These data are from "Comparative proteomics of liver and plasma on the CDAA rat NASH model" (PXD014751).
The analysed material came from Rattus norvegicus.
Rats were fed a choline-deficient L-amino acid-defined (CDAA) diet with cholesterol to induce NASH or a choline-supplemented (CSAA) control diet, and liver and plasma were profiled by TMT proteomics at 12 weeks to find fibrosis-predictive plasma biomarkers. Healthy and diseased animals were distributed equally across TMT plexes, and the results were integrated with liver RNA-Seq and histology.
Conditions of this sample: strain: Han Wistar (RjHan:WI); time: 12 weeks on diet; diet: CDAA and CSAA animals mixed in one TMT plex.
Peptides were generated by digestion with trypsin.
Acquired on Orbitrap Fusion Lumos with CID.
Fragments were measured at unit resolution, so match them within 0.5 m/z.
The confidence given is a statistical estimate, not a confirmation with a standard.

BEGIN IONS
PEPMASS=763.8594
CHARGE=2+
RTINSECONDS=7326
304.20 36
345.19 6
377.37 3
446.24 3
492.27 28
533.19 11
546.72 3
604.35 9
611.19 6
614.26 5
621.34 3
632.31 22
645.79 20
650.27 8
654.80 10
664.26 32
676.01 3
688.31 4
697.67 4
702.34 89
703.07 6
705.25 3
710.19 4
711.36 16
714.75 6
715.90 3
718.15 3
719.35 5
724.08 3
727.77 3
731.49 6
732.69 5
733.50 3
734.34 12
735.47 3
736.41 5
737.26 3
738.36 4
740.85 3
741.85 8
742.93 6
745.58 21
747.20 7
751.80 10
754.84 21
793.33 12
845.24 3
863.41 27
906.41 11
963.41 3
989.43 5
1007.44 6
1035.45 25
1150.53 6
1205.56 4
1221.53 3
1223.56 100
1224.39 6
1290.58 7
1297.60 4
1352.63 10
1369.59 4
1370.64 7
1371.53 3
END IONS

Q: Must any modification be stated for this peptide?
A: Yes, the peptide bears a TMT 6/10/11-plex tag on the N-terminus.

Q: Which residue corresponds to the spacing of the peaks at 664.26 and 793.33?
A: The gap equals 129.07 and corresponds to glutamate (E), which has a residue mass of 129.04.

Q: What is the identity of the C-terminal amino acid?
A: R = arginine.

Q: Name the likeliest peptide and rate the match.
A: (tmt)-FDGDELTTDER
Probability correct: 99%
Next best: nothing close

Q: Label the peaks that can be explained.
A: 304.20 [y2], 377.37 [b1], 492.27 [b2], 604.35 [y5-17], 621.34 [y5], 664.26 [b4], 734.34 [y6], 735.47 [y6 isotope], 754.84 [precursor-18^2], 793.33 [b5], 863.41 [y7], 906.41 [b6], 989.43 [b7-18], 1007.44 [b7], 1035.45 [y9], 1150.53 [y10], 1205.56 [b9-18], 1223.56 [b9], 1224.39 [b9 isotope], 1352.63 [b10]

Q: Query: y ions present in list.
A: y2, y5, y6, y7, y9 and y10.

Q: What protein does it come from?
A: Zinc finger ZZ-type and EF-hand domain containing 1 (Zzef1, D3ZG78), residues 2507 to 2517.

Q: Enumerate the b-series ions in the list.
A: b1, b2, b4, b5, b6, b7, b9 and b10.